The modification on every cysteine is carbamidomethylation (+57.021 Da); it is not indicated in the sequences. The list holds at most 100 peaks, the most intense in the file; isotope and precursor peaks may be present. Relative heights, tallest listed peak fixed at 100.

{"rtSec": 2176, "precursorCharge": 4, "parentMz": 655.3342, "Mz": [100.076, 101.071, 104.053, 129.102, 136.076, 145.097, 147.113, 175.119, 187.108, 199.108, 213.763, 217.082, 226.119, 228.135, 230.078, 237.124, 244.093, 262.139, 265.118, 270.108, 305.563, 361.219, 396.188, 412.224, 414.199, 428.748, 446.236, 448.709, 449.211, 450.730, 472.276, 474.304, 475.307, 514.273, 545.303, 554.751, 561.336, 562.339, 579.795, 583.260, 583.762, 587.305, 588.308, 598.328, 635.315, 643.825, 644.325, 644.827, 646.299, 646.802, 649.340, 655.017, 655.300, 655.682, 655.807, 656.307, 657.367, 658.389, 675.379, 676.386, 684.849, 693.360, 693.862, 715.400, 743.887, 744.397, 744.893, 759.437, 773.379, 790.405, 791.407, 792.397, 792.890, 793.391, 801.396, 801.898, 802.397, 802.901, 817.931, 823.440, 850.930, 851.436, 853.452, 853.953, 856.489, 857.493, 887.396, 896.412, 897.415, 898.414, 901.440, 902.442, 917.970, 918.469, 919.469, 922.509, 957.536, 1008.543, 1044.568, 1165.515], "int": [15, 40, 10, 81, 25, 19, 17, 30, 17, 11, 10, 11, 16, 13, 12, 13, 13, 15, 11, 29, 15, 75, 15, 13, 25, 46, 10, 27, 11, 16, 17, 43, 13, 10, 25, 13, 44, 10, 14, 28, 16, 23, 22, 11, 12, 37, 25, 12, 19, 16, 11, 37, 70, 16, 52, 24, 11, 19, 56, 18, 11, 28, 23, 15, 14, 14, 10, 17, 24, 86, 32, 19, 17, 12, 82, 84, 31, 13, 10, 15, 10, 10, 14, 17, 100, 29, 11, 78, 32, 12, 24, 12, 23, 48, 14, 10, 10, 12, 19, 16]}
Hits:
- KTEIDKPSQMQVTDVQDNSISVR: almost certain
Modified residues: none; Chemical formula: C108H184N32O41S; Calculated monoisotopic mass: 2617.3017 Da; Explained intensity: 48%; Bonds covered: 16 of 22; Source protein: Fibronectin (Fn1, P11276); Position in protein: 1629-1651; Taxon: Mus musculus; Termini: one end was not made by the enzyme
Fragment ions:
y7: 790.405
b14++ isotope: 801.898
b14++: 801.396
y3: 361.219
y6: 675.379
y8: 918.469
y5: 561.336
y4: 474.304
imm Q: 101.071
b11++: 643.825
y7 isotope: 791.407
b14++ 2nd isotope: 802.397
y1: 175.119
b12++: 693.360
b11++ isotope: 644.325
y8-NH3: 901.440
y7-NH3: 773.379
b5: 587.305
b12++ isotope: 693.862
b14-H2O++: 792.397
y6 isotope: 676.386
b4: 472.276
int. SV: 187.108
y8-H2O++: 450.730
b6: 715.400
b13++: 743.887
y8 isotope: 919.469
b10++: 579.795
b14++ 3rd isotope: 802.901
int. QD: 244.093
int. QV: 228.135
y4 isotope: 475.307
b11++ 2nd isotope: 644.827
b11-NH3++: 635.315
y8-NH3 isotope: 902.442
int. DN: 230.078
b12-NH3++: 684.849
int. TD: 217.082
y6-H2O: 657.367
y5 isotope: 562.339
b15++: 850.930
imm M: 104.053
b9++: 514.273
b15++ isotope: 851.436

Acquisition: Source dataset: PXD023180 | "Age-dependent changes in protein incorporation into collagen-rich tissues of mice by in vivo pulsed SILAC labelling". Biological source: Mus musculus. The sample: treatment: pulsed SILAC heavy lysine diet. Enzyme used for proteolysis: trypsin. The fragments were produced by HCD.